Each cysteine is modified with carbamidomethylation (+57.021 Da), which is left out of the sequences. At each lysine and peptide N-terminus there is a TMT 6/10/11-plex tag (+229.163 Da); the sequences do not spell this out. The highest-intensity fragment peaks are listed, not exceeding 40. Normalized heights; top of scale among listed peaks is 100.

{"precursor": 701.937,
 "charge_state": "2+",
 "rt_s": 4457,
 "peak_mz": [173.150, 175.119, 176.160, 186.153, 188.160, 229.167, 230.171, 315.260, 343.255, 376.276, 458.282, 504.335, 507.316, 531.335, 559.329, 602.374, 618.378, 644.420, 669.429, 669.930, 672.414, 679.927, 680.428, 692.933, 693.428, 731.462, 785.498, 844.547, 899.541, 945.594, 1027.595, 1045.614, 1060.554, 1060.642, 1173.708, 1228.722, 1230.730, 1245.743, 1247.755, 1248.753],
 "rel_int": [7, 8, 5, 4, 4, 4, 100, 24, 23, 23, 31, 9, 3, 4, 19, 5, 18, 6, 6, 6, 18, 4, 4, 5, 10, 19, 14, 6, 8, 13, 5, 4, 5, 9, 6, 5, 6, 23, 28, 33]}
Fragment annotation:
376.28  y1 +K
504.34  y2 +Q
618.38  y3 +N
731.46  y4 +L
844.55  y5 +I
945.59  y6 +T
343.26  b1 +I
458.28  b2 +D
559.33  b3 +T
672.41  b4 +I
785.50  b5 +L
899.54  b6 +N
1027.60  b7 +Q
315.26  a1
531.34  a3
644.42  a4
692.93  p-H2O²⁺
693.43  p-NH3²⁺
230.17  intact tag
Peptide candidates:
1. IDTILNQK: firm
Calculated mass: 1401.8597 Da
Matched intensity: 66%
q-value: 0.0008
Residues the ladder does not order: none

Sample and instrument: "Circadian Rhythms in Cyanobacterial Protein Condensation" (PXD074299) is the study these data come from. Sample source (organism): Synechococcus elongatus PCC 7942 = FACHB-805. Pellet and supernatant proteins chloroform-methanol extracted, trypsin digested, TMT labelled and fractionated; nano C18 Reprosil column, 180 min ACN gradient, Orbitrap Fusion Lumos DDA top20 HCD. The proteins underwent trypsin digestion. Recorded with HCD fragmentation (instrument: Orbitrap Fusion Lumos).